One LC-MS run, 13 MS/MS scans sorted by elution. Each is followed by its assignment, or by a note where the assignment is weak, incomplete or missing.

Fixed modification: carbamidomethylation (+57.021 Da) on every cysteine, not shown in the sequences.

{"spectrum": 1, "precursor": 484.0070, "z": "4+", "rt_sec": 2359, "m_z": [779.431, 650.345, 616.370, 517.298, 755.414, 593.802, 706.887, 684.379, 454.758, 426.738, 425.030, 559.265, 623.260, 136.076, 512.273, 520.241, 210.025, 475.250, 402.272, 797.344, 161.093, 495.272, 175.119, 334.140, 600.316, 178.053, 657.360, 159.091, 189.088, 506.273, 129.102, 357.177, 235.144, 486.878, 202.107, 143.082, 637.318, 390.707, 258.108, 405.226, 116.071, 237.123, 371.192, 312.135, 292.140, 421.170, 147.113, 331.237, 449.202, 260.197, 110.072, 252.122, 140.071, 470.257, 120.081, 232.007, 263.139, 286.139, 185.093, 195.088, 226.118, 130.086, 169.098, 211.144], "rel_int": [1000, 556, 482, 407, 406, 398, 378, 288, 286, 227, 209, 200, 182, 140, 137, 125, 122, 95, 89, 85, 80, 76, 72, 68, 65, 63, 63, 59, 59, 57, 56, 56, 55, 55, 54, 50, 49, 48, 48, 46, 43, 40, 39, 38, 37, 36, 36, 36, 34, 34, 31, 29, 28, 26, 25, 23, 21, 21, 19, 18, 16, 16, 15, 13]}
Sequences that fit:
* QTPGHLIYDKYASQRR (90%)
Matched intensity: 28% | Cleavages seen: 7 of 15 | From protein: Phosphodiesterase (CHLRE_13g603000v5, A0A2K3D180)
Fragment assignments:
110.072,imm. H
136.076,imm. Y
175.119,y1
252.122,b5-H2O++
292.140,internal PGH
390.707,y6++
405.226,internal PGHL
454.758,y7++
512.273,y8++
593.802,y9++
650.345,y10++
706.887,y11++

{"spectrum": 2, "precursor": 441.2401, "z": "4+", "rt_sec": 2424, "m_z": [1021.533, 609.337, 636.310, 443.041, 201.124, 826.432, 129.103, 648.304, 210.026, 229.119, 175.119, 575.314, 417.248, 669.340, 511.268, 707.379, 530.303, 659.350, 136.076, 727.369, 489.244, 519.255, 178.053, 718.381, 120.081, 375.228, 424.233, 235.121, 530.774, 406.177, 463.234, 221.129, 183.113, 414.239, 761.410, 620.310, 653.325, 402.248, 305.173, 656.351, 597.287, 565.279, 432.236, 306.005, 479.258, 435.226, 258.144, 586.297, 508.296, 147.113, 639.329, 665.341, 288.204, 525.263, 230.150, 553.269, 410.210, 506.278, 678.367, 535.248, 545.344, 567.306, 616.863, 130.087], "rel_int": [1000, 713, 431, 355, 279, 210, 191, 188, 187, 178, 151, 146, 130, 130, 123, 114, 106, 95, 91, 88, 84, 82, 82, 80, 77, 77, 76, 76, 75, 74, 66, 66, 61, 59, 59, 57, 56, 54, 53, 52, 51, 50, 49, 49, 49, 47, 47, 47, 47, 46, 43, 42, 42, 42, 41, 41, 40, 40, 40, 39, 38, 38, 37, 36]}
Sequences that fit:
* VEVPSTKPSEVPHVEK (90%)
Matched intensity: 42% | Cleavages seen: 6 of 15 | From protein: cGMP-dependent protein kinase (CPKG1, Q695H0)
Fragment assignments:
129.103,y1-H2O
130.087,y1-NH3
147.113,y1
201.124,a2
229.119,b2
258.144,y2-H2O
305.173,y5++
375.228,y3
414.239,internal PSTK
463.234,internal EVPH
511.268,y9++
519.255,b10-NH3++
575.314,y10++
609.337,y5
1021.533,y9

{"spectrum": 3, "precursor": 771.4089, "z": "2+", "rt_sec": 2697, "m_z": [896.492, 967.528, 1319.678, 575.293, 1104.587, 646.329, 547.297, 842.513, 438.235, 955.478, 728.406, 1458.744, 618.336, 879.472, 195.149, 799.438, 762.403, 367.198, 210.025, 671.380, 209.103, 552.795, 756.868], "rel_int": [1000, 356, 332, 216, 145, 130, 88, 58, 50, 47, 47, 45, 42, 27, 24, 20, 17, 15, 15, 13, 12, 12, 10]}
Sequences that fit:
* RSVEAKQPQSQQR (45%)
* PSAVFGSPAPTGAGGIR (15%)
The fragments do not clearly separate these candidates.
Fragment assignments, assuming the first:
547.297,b10-H2O++
646.329,y5
671.380,b6
762.403,parent-H2O++
799.438,b7
879.472,b8-NH3
896.492,b8

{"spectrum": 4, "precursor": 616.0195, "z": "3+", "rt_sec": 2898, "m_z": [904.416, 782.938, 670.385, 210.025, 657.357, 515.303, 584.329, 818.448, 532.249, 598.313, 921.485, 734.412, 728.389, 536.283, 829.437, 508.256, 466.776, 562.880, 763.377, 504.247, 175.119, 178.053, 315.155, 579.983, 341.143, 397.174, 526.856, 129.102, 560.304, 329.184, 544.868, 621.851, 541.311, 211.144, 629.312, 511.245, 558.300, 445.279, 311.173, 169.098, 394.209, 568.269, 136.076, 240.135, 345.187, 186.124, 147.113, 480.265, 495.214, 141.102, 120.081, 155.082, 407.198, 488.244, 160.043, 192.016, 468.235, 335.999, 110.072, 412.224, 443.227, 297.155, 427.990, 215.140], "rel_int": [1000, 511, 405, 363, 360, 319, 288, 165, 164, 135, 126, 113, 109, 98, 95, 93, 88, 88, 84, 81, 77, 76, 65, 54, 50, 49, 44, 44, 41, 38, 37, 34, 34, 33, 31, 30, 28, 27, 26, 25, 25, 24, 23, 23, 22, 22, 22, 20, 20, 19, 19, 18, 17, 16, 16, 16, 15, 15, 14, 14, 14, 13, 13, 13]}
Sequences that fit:
* LPAPGAPAAAPPPAPAPARR (90%)
Matched intensity: 31% | Cleavages seen: 8 of 19 | From protein: Endonuclease/exonuclease/phosphatase domain-containing protein (CHLRE_09g401145v5, A0A2K3DEZ7)
Fragment assignments:
175.119,y1
211.144,b2
240.135,internal APA
297.155,internal APGA
311.173,internal APAA
394.209,internal PAPGA
466.776,y9++
515.303,y10++
621.851,y13++
670.385,y14++
734.412,y16++
782.938,y17++
818.448,y18++
Further peaks fit a co-eluting peptide: STRYPPSDITAPDGAVAK [z=3] - y1 147.113, b3 345.187, y5 445.279, y6 560.304, y7 657.357, y8 728.389, y9 829.437, b8 904.416

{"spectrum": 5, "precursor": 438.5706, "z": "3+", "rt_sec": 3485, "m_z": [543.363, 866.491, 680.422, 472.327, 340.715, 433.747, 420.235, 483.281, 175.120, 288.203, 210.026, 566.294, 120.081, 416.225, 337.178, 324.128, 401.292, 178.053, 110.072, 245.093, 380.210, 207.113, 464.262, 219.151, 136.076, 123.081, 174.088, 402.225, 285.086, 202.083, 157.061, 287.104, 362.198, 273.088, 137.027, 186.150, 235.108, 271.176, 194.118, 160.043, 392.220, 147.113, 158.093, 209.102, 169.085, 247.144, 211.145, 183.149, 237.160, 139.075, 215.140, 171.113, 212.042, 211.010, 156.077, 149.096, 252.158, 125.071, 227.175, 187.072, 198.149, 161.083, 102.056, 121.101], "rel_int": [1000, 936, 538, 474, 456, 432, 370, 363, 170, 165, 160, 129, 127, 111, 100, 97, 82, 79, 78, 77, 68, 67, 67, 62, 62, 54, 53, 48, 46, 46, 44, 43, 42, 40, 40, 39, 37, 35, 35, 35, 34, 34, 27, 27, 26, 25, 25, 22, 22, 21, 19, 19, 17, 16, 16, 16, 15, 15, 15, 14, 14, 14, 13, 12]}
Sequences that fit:
* NSFVGEHAAILR (99%)
Matched intensity: 71% | Cleavages seen: 9 of 11 | From protein: 1-alkyl-2-acetylglycerophosphocholine esterase (CHLRE_12g505400v5, A0A2K3D2Z9)
Fragment assignments:
102.056,imm. E
110.072,imm. H
120.081,imm. F
158.093,y1-NH3
174.088,a2
175.120,y1
187.072,internal GE
202.083,b2
207.113,internal SF-CO
209.102,internal HA
219.151,internal FV-CO
227.175,internal IL
235.108,internal SF
247.144,internal FV
271.176,y2-NH3
288.203,y2
340.715,y6++
401.292,y3
433.747,y8++
472.327,y4
483.281,y9++
543.363,y5
680.422,y6
866.491,y8

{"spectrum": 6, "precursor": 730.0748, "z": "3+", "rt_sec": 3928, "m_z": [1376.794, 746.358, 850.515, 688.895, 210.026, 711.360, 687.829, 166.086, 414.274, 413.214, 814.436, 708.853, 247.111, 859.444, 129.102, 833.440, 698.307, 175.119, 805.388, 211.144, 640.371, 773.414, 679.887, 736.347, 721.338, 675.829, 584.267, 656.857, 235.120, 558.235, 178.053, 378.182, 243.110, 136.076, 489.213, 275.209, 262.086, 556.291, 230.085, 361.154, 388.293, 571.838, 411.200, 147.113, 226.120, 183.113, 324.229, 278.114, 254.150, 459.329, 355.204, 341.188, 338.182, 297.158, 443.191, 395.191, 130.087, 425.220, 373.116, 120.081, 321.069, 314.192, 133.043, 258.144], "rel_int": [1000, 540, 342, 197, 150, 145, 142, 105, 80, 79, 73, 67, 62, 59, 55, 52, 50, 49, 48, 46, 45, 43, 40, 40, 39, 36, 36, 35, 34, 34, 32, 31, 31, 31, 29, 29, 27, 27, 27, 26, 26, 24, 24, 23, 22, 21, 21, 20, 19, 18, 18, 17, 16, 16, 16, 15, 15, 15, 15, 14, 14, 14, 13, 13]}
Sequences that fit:
* VM[+15.9949]NQPLLPHSHAQFLALKK (99%)
Matched intensity: 49% | Cleavages seen: 10 of 18 | From protein: Phospholipid/glycerol acyltransferase domain-containing protein (CHLRE_05g248150v5, A0A2K3DS05)
Fragment assignments:
120.081,imm. F
129.102,y1-H2O
130.087,y1-NH3
147.113,y1
183.113,b2-CH4SO
211.144,internal PL
226.120,internal QP
235.120,internal PH
243.110,internal NQ
247.111,b2
262.086,internal M[+15.9949]N
275.209,y2
297.158,b3-CH4SO
324.229,internal PLL
361.154,b3
388.293,y3
459.329,y4
489.213,b4
571.838,y10++
640.371,y11++
679.887,y12-H2O++
688.895,y12++
850.515,y15++
1376.794,y12

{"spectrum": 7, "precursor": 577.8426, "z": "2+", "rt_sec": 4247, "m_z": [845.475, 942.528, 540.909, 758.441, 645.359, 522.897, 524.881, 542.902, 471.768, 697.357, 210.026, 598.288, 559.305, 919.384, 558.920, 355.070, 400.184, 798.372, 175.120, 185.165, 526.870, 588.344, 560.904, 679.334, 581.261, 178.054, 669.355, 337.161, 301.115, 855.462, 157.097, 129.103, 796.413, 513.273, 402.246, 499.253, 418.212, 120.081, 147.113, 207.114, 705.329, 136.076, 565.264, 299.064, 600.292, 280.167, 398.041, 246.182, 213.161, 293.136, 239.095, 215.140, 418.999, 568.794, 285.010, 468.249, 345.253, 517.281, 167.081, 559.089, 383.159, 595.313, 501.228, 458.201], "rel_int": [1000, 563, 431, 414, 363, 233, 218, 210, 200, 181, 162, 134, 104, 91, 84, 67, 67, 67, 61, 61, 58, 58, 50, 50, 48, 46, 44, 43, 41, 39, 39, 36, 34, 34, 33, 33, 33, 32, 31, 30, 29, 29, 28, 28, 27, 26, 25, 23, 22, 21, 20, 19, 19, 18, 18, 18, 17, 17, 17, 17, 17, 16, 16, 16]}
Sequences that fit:
* VLPSIGNEVVK (99%)
Matched intensity: 49% | Cleavages seen: 7 of 10 | From protein: Prohibitin (CHLRE_12g519350v5, A8J633)
Fragment assignments:
129.103,y1-H2O
147.113,y1
185.165,a2
213.161,b2
246.182,y2
301.115,internal GNE
345.253,y3
400.184,internal GNEV
471.768,y9++
598.288,internal PSIGNE
645.359,y6
758.441,y7
845.475,y8
942.528,y9

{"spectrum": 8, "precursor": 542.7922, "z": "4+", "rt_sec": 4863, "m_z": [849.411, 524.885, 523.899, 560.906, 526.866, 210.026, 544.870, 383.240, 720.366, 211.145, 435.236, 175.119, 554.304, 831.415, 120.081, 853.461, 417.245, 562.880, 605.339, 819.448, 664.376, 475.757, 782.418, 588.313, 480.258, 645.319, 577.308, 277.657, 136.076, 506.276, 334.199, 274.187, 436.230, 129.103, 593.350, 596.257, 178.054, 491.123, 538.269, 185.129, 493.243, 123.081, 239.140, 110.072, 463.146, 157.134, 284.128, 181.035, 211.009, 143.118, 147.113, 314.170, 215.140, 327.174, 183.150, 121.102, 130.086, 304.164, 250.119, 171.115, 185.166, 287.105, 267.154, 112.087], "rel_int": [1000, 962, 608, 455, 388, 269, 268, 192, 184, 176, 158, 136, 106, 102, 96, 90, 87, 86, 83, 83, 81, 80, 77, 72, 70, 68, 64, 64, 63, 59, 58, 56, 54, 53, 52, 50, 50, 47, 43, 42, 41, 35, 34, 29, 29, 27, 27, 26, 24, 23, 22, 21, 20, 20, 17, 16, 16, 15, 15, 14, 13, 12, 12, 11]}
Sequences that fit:
* QTFLDRTKEVPADLHIER (90%)
Matched intensity: 12% | Cleavages seen: 8 of 17 | From protein: DUF1214 domain-containing protein (CHLRE_01g018450v5, A0A2K3E602)
Fragment assignments:
110.072,imm. H
112.087,imm. R-NH3
120.081,imm. F
175.119,y1
277.657,y4++
304.164,y2
334.199,y5++
417.245,y3
475.757,y8++
554.304,y4
782.418,y6
853.461,y7

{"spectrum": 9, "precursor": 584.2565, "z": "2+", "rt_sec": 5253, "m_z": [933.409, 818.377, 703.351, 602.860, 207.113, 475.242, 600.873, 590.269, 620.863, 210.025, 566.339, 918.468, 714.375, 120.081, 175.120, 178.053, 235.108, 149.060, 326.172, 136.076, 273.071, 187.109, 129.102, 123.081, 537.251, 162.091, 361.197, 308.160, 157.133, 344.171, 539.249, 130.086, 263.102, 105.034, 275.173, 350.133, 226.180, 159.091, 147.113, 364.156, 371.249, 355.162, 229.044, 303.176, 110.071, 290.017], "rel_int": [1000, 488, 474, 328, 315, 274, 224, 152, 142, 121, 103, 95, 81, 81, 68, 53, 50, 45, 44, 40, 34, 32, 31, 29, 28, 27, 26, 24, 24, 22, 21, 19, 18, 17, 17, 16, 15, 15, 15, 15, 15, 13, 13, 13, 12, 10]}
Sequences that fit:
* SFDDLDNWR (99%)
Matched intensity: 64% | Cleavages seen: 7 of 8 | From protein: GTP-binding protein YPTC5 (YPTC5, Q39573)
Fragment assignments:
120.081,imm. F
159.091,imm. W
175.120,y1
207.113,a2
235.108,b2
263.102,internal FD
344.171,y2-NH3
350.133,b3
361.197,y2
475.242,y3
590.269,y4
703.351,y5
818.377,y6
933.409,y7

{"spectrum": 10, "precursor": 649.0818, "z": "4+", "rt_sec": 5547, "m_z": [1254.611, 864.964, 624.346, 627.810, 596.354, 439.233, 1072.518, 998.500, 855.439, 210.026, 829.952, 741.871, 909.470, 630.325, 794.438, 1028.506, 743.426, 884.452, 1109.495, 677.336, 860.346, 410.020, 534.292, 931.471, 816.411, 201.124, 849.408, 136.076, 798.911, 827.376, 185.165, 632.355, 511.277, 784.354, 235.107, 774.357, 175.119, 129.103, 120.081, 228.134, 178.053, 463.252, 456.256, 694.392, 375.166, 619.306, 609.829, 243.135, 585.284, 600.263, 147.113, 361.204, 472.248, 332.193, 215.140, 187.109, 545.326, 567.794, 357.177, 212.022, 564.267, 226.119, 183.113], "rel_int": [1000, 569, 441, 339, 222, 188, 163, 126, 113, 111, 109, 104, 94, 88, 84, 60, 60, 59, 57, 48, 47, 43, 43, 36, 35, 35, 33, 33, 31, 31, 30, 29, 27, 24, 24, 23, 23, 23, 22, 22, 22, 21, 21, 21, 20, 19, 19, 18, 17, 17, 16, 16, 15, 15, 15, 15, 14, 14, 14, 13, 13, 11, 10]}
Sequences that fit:
* IREGPAPYNLEVPEYRFTEGQK (99%)
Matched intensity: 60% | Cleavages seen: 11 of 21
Fragment assignments:
120.081,imm. F
129.103,y1-H2O
136.076,imm. Y
147.113,y1
215.140,internal LE-CO
226.119,internal GPA
228.134,internal NL
243.135,internal LE
332.193,y3
357.177,internal NLE
361.204,b7++
375.166,internal PYN
439.233,b4-NH3
456.256,b4
596.354,a6
619.306,y10-NH3++
624.346,b6
627.810,y10++
677.336,y11++
741.871,y12++
816.411,b21+++
855.439,y14++
884.452,b8
998.500,b9
1028.506,y8
1254.611,y10

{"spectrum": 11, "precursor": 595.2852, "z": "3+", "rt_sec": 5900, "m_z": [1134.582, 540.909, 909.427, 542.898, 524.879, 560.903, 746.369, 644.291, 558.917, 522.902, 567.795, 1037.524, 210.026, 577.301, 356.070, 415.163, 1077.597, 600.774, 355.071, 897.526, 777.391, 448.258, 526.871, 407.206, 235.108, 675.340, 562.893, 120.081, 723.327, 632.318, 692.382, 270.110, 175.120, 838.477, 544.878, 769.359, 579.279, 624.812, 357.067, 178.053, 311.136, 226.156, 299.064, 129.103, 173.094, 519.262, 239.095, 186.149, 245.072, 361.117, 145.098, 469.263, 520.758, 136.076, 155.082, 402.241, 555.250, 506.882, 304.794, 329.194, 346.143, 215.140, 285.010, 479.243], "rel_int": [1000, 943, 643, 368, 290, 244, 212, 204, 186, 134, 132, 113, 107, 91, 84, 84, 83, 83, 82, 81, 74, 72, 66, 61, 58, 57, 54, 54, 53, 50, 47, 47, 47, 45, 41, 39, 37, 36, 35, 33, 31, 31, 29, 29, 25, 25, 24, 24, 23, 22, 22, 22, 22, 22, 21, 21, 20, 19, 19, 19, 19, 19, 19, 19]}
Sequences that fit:
* ATDFTNPKYNYFFR (99%)
Matched intensity: 38% | Cleavages seen: 10 of 13 | From protein: Uncharacterized protein (CHLRE_12g483850v5, A0A2K3D1M1)
Fragment assignments:
120.081,imm. F
136.076,imm. Y
145.098,a2
155.082,b2-H2O
173.094,b2
175.120,y1
270.110,b3-H2O
469.263,y3
519.262,y7++
567.795,y8++
624.812,y9++
632.318,y4
675.340,y10++
723.327,b12-NH3++
746.369,y5
909.427,y6
1037.524,y7
1134.582,y8

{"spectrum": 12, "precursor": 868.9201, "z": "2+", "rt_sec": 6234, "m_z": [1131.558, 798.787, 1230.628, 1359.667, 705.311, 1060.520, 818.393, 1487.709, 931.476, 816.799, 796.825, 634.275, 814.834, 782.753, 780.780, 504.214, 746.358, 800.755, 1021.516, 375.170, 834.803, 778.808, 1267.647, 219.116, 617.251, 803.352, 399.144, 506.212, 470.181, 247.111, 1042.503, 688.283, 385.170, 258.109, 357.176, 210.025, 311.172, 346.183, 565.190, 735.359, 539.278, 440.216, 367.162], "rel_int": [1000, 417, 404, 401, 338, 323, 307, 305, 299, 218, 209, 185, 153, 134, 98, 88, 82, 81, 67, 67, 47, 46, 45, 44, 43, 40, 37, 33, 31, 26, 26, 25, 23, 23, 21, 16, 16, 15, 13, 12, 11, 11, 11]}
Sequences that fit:
* TCHAFVGFLEEEAVK (90%)
Matched intensity: 9% | Cleavages seen: 5 of 14 | From protein: Ubiquinol oxidase (AOX1, O65000)
Fragment assignments:
399.144,b3
470.181,b4
617.251,b5
818.393,y14++
1021.516,y9
1267.647,y11
Further peaks fit a co-eluting peptide: M[+15.9949]VQEVAELIAGACGGGR [z=2] - b2 247.111, y4 346.183, b3 375.170, b4 504.214, y5 506.212, y7 634.275, y8 705.311, y10 931.476, y11 1060.520, y12 1131.558, y13 1230.628, y14 1359.667

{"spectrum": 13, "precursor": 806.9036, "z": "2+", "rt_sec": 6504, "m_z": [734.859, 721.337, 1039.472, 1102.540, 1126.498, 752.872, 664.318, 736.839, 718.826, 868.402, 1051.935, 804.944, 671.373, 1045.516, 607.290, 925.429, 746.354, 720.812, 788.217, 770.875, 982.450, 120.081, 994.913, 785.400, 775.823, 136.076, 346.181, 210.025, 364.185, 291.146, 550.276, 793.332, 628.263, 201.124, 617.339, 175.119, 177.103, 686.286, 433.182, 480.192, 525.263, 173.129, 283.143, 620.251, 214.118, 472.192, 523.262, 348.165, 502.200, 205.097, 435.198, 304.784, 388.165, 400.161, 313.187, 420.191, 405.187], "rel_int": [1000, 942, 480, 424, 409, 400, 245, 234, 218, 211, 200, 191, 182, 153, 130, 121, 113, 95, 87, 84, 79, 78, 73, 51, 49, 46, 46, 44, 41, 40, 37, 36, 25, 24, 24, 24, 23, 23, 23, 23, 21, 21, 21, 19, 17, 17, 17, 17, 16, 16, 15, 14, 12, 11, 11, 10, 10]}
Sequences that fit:
* SLYFGPYNPEALNK (99%)
Matched intensity: 23% | Cleavages seen: 7 of 13 | From protein: Putative ABC transporter (CrMRP2, Q50JT7)
Fragment assignments:
120.081,imm. F
136.076,imm. Y
173.129,a2
201.124,b2
346.181,b3-H2O
364.185,b3
523.262,y9++
525.263,internal PEALN
550.276,b5-H2O
671.373,y6
785.400,y7
1039.472,b9
1045.516,y9
1102.540,y10

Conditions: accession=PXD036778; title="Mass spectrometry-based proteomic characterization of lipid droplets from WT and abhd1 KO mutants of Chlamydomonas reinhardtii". The analysed material came from Chlamydomonas reinhardtii. Sample conditions: material: isolated lipid droplets; treatment: nitrogen starvation; genotype: abhd1-1 knockout. The proteins had been digested by trypsin. Instrument used: Q Exactive HF.